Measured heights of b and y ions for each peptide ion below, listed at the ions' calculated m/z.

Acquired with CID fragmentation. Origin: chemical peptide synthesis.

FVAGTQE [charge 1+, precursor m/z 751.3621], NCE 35
```text
{247.144, 2.0} <b2>
{276.119, 13.0} <y2>
{318.181, 2.0} <b3>
{375.203, 3.0} <b4>
{377.167, 15.0} <y3>
{434.188, 19.0} <y4>
{476.250, 26.0} <b5>
{505.225, 100.0} <y5>
{604.309, 55.0} <b6>
```

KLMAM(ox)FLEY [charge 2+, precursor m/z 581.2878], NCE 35
```text
{182.081, 23.0} <y1>
{242.186, 2.0} <b2>
{311.124, 9.0} <y2>
{373.227, 6.0} <b3>
{424.208, 4.0} <y3>
{426.230, 6.0} <b7^2>
{444.264, 6.0} <b4>
{490.751, 28.0} <b8^2>
{571.276, 12.0} <y4>
{591.299, 11.0} <b5>
{718.312, 4.0} <y5>
{738.368, 9.0} <b6>
{789.349, 7.0} <y6>
{851.452, 46.0} <b7>
{920.389, 2.0} <y7>
{980.494, 100.0} <b8>
```

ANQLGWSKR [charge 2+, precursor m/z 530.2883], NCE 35
```text
{175.119, 11.0} <y1>
{186.087, 6.8} <b2>
{303.214, 5.5} <y2>
{314.146, 31.5} <b3>
{373.719, 5.5} <y6^2>
{390.246, 27.4} <y3>
{427.230, 13.7} <b4>
{437.748, 20.5} <y7^2>
{443.233, 2.7} <b8^2>
{484.251, 2.7} <b5>
{494.770, 13.7} <y8^2>
{576.325, 20.5} <y4>
{633.347, 100.0} <y5>
{670.331, 13.7} <b6>
{746.431, 49.3} <y6>
{757.363, 4.1} <b7>
{874.489, 12.3} <y7>
{885.458, 2.7} <b8>
```

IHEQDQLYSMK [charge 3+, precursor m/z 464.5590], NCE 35
```text
{147.113, 3.0} <y1>
{251.150, 4.0} <b2>
{264.628, 6.0} <y4^2>
{278.153, 3.0} <y2>
{312.143, 15.0} <b5^2>
{321.170, 18.0} <y5^2>
{365.185, 23.0} <y3>
{376.172, 46.0} <b6^2>
{380.193, 3.0} <b3>
{385.199, 6.0} <y6^2>
{432.714, 68.0} <b7^2>
{442.713, 18.0} <y7^2>
{506.742, 2.0} <y8^2>
{508.251, 7.0} <b4>
{514.246, 7.0} <b8^2>
{528.249, 100.0} <y4>
{557.762, 3.0} <b9^2>
{571.263, 27.0} <y9^2>
{623.278, 14.0} <b5>
{639.793, 5.0} <y10^2>
{641.333, 45.0} <y5>
{751.337, 15.0} <b6>
{769.391, 3.0} <y6>
{864.421, 6.0} <b7>
```

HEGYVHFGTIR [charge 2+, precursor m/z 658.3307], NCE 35
```text
{267.109, 25.0} <b2>
{288.203, 3.0} <y2>
{324.130, 3.0} <b3>
{365.703, 2.0} <y6^2>
{389.251, 2.0} <y3>
{446.272, 12.0} <y4>
{487.194, 13.0} <b4>
{496.769, 1.0} <y8^2>
{514.733, 2.0} <b9^2>
{525.280, 9.0} <y9^2>
{571.275, 2.0} <b10^2>
{586.262, 20.0} <b5>
{589.801, 34.0} <y10^2>
{593.341, 18.0} <y5>
{723.321, 10.0} <b6>
{730.399, 36.0} <y6>
{829.468, 28.0} <y7>
{870.389, 7.0} <b7>
{927.411, 2.0} <b8>
{992.531, 12.0} <y8>
{1049.553, 100.0} <y9>
{1141.542, 6.0} <b10>
{1178.595, 18.0} <y10>
```